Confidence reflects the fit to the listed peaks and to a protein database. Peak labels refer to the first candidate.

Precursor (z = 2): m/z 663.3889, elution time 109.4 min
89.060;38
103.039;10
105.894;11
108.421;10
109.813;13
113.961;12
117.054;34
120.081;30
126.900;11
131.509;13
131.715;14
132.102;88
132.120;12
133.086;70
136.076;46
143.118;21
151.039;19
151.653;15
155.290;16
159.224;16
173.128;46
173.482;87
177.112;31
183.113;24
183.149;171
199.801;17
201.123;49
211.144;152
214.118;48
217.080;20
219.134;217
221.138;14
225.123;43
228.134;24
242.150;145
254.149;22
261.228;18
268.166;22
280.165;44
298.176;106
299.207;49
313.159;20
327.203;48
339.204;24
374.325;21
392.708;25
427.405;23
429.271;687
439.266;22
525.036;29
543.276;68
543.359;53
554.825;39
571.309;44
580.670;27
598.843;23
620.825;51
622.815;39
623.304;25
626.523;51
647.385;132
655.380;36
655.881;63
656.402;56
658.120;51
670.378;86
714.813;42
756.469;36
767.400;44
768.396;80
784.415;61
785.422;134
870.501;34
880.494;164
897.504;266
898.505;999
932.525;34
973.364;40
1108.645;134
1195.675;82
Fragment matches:
* 132.102 = y1 +L
* 219.134 = y2 +S
* 429.271 = y4 +PL
* 656.402 = y6 +NI
* 242.150 = b2 +LQ
* 571.309 = b5 +LSE
* 670.378 = b6 +V
* 784.415 = b7 +N
* 897.504 = b8 +I
* 201.123 = y2-H2O
* 225.123 = b2-NH3
* 767.400 = b7-NH3
* 280.165 = internal PLS-H2O
* 298.176 = internal PLS
* 327.203 = internal VNI
Sequence: LQLSEVNIPLSL (0.99)
PTMs: none
Molecular formula: C60H104N14O19
Theoretical neutral mass: 1324.7602 Da
Explained intensity: 35%
Cleavages seen: 7 of 11
Protein match: CCR4-NOT transcription complex subunit 3 (CNOT3, O75175)
Precursor neutral mass: 1324.763 Da
Order not shown by the fragments: L1-Q2, L3-E5, P9-L10

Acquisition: The sample analysed here came from Homo sapiens. Conditions of this sample: run type: fraction series; strain: SK-N-MC expressing HLA-A*02:01; material: cells; health: Ewing sarcoma; treatment: untreated; extract: HLA class I peptides (bb7.2 immunoprecipitation); fraction: 10. The analysis was done without digesting the sample with a protease. Data were collected on Orbitrap Fusion.